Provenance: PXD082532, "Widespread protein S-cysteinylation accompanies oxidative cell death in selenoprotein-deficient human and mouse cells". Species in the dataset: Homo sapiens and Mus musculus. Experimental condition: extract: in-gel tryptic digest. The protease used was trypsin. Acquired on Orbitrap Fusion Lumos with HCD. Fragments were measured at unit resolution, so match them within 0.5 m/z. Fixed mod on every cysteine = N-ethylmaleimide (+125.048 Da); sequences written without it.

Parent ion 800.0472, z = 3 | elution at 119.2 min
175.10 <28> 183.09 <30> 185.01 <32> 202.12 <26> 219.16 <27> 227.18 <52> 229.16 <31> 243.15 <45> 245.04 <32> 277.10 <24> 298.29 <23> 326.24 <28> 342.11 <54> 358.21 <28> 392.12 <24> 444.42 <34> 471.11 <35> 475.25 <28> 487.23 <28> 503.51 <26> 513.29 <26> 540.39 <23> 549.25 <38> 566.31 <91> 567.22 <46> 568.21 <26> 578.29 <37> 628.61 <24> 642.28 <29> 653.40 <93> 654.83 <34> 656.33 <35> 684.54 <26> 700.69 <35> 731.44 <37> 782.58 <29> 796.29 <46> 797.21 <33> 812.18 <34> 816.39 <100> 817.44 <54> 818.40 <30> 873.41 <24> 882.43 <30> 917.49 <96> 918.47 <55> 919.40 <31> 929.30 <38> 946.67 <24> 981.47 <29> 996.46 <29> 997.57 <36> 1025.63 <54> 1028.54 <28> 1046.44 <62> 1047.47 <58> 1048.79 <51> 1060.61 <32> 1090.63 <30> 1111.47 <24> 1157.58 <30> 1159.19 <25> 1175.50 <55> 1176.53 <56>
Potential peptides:
  LCEPEVLNSLEETYSPFFR [firm]
Modified residues: only the fixed ones; Monoisotopic mass: 2397.1199 Da; Precursor error: -0.0 ppm; Matched intensity: 34%; Backbone bonds with an ion: 10 of 18; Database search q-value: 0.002; Protein match: Zinc finger CCCH domain-containing protein 14 (ZC3H14, Q6PJT7); Protein positions: 260-278; Taxon: Homo sapiens; Observed mass: 2397.120 Da
Identified fragments:
* 175.10 = y1
* 566.31 = y4
* 653.40 = y5
* 816.39 = y6
* 917.49 = y7
* 1046.44 = y8
* 1175.50 = y9
* 342.11 = b2
* 471.11 = b3
* 796.29 = b6
* 873.41 = b14^2
* 567.22 = y4 iso1
* 817.44 = y6 iso1
* 918.47 = y7 iso1